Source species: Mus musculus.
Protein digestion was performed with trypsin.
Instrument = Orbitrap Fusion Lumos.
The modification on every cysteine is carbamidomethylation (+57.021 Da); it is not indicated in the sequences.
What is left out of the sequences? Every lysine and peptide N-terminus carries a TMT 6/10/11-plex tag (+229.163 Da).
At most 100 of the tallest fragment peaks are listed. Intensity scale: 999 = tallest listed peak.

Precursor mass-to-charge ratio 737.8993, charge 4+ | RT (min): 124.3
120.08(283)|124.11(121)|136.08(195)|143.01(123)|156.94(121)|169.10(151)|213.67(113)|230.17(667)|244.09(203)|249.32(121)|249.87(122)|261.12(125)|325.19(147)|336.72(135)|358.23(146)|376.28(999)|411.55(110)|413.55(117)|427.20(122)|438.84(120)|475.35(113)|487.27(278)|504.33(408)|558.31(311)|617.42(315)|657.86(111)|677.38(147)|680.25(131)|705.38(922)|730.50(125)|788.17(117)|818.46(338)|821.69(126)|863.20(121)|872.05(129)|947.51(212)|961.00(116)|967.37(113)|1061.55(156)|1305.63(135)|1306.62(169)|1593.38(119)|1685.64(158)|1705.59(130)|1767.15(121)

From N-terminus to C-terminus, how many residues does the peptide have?
It contains 23 residues.

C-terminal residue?
It is lysine (K).

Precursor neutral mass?
Taking the proton mass 1.00728 off the m/z and then multiplying by 4 gives 2947.568 Da.

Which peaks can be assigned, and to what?
ion	m/z
y1	376.28
y2	504.33
y3	617.42
y4	730.50
b1	358.23
b2	487.27
b3	558.31
b4	705.38
b5	818.46
b6	947.51
b7	1061.55
a4	677.38
EN internal	244.09
imm(F)	120.08
tag ion	230.17

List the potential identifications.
{"QEAFLENEDLGNSVGSVEALLQK": "99%"}